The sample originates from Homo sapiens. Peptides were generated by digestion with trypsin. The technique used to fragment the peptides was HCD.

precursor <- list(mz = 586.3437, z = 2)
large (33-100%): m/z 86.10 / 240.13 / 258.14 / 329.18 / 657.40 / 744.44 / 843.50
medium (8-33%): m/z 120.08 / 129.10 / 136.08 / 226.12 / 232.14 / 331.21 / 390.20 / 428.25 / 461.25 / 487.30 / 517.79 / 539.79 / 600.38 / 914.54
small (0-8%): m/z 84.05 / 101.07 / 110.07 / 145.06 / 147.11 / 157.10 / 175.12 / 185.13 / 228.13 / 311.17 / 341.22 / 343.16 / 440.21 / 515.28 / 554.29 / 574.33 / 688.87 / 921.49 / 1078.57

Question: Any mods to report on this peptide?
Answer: Yes: carbamylation on the N-terminus.

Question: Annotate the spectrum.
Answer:
86.10: Imm-L/I
129.10: internal GV-CO
145.06: b1
157.10: internal GV
175.12: y1
185.13: internal LA
228.13: internal GLG
232.14: y2
240.13: b2-H2O
258.14: b2
311.17: b3-H2O
329.18: b3
331.21: y3
428.25: b4
487.30: y5
515.28: b5
554.29: b6-H2O
600.38: y6
657.40: y7
744.44: y8
843.50: y9
914.54: y10

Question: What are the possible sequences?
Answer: (carb)-TLAVSGLGVVGR (99%)

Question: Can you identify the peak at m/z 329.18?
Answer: Peak m/z 329.18 -> b3: the first 3 residues (TLA), charge 1+.

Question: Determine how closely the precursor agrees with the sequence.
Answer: The calculated m/z comes out at 586.3433, for an error of +0.7 ppm.